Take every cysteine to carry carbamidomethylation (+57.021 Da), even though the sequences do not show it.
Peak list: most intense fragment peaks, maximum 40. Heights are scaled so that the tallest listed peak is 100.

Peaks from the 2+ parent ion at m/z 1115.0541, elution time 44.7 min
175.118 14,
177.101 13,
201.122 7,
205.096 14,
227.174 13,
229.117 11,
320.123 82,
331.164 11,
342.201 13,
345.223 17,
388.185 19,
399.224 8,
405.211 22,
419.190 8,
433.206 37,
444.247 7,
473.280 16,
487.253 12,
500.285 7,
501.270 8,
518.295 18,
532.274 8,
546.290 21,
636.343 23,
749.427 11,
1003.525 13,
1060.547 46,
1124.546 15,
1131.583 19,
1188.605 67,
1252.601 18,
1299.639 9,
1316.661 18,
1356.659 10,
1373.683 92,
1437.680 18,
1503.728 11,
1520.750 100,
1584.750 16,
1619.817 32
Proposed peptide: GFDLLVFGQGAGGNM[Oxidation]IYQGLR 0.99
Chemical formula: C100H153N27O29S
Matched intensity: 83%
Bond coverage: 13 of 20
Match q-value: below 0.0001
Source protein: SusC-like TonB-dependent receptor (Fjoh_1560, A5FJN2)
Protein's organism: Flavobacterium johnsoniae
Assignments: 175.12 y1, 177.10 a2, 205.10 b2, 320.12 b3, 342.20 int(DLL), 345.22 y3, 405.21 a4, 433.21 b4, 473.28 y4, 518.30 a5, 546.29 b5, 636.34 y5, 749.43 y6, 1003.53 y9-64, 1060.55 y10-64, 1124.55 y10, 1131.58 y11-64, 1188.61 y12-64, 1252.60 y12, 1316.66 y13-64, 1373.68 y14-64, 1437.68 y14, 1520.75 y15-64, 1584.75 y15, 1619.82 y16-64

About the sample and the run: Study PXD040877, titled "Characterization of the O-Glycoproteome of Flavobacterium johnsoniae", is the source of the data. In terms of species, the sample is from Flavobacterium johnsoniae UW101. Sample details: strain: UW101; material: soluble fraction; extract: SDS-PAGE gel bands, trypsin digest. The peptides come from proteins digested with trypsin. The data come from Orbitrap Fusion Lumos.